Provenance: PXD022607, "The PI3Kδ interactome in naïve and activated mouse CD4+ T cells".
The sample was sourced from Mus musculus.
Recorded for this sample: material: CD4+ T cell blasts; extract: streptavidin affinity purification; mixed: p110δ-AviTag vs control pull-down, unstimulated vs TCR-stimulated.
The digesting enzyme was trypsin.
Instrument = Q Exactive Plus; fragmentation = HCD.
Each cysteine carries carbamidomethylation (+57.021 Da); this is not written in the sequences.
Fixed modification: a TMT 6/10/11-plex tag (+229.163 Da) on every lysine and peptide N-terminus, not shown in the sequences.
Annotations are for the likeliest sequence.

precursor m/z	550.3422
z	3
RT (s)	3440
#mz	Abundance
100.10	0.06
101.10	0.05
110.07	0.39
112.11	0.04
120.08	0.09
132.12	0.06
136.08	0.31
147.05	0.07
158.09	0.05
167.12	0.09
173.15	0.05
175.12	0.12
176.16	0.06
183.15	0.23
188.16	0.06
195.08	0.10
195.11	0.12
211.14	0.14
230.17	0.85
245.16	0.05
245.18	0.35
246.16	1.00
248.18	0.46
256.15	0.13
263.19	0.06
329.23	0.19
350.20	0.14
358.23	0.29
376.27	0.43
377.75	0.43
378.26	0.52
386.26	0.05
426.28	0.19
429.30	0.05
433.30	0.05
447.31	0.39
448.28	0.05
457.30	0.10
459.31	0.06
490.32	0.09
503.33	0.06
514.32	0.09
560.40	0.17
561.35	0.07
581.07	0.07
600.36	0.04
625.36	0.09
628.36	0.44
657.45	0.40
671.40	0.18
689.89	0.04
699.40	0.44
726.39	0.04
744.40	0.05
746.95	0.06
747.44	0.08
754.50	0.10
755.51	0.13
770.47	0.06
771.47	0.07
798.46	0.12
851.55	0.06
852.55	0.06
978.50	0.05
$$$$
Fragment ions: intact tag (230.17) | y4^2+ (329.23) | b1 (358.23) | y1 (376.27) | y5^2+ (377.75) | y6^2+ (426.28) | a2 (429.30) | y2 (447.31) | b2 (457.30) | b3 (514.32) | y3 (560.40) | a4 (600.36) | b4 (628.36) | y4 (657.45) | a5 (671.40) | b5 (699.40) | y5 (754.50) | a6 (770.47) | b6 (798.46) | y6 (851.55) | y6 iso1 (852.55)
Proposed peptide: QVGNAVPPPLAK [almost certain, 99%]
Formula: C70[13C]8H131N17[15N]2O19
Calculated mass: 1648.0078 Da
Mass error: -1.8 ppm
Cleavages seen: 11 of 11
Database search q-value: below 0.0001
Taxon: Mus musculus
Precursor neutral mass: 1648.005 Da